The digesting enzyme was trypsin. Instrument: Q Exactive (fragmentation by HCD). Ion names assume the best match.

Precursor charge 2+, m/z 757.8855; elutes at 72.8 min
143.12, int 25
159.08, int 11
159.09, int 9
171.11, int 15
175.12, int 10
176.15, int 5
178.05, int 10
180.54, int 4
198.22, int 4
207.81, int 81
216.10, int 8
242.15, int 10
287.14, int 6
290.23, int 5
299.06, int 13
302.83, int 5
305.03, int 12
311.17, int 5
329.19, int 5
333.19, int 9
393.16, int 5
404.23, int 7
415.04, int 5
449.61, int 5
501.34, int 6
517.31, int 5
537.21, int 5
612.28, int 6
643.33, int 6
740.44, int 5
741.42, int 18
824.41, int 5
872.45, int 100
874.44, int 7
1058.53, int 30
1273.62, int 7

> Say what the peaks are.
143.12 = a2+, 159.08 = int(AS), 159.09 = W immonium, 171.11 = b2+, 175.12 = y1+, 216.10 = int(SQ), 242.15 = b3+, 287.14 = int(ASQ), 311.17 = b4-H2O+, 329.19 = b4+, 333.19 = y3+, 404.23 = y4+, 517.31 = y5+, 643.33 = b6+, 872.45 = y8+, 1058.53 = y9+, 1273.62 = y11+

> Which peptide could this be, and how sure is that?
AVASQWPEELASAR (very strong, 99%)

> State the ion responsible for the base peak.
The ion at m/z 872.45 is y8+, corresponding to the last 8 residues (PEELASAR), charge 1+.